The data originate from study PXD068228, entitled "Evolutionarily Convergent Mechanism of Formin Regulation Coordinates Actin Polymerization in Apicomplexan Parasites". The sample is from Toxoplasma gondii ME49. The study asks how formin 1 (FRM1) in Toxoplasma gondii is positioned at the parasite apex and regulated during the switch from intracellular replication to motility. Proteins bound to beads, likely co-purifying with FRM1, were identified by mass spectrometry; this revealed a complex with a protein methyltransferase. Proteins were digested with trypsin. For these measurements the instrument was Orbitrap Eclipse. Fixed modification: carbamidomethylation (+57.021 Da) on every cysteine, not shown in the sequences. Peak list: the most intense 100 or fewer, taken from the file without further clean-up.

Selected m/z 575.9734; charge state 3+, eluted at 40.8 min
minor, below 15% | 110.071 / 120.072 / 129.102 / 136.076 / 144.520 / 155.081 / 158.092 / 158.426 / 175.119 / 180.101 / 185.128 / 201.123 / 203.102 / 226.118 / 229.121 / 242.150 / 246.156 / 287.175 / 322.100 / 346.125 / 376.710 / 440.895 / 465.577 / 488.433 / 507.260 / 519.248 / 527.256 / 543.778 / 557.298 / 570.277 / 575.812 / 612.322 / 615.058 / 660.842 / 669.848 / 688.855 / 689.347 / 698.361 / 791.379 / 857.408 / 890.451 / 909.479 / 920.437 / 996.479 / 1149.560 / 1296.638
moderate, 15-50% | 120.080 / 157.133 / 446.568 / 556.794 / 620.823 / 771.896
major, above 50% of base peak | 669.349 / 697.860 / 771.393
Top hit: ALFGPQVRPGPSGSEAR
Probability correct: 99%
Explained intensity: 78%
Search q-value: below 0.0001
Protein match: Uncharacterized protein (TGME49_258970, S8F418)
Location: 1171-1187
Precursor neutral mass: 1724.898 Da
Fragment ions: 120.080 = imm. F; 155.081 = int(GP); 157.133 = a2; 158.092 = y1-NH3; 175.119 = y1; 185.128 = b2; 226.118 = int(PQ); 246.156 = y2; 465.577 = y14^3+; 507.260 = y10^2+; 519.248 = y5; 556.794 = y11^2+; 557.298 = y11^2+ iso1; 620.823 = y12^2+; 660.842 = y13-NH3^2+; 669.349 = y13^2+; 669.848 = y13^2+ iso1; 688.855 = y14-H2O^2+; 689.347 = y14-NH3^2+; 697.860 = y14^2+; 698.361 = y14^2+ iso1; 771.393 = y15^2+; 771.896 = y15^2+ iso1; 857.408 = y9; 996.479 = y10-NH3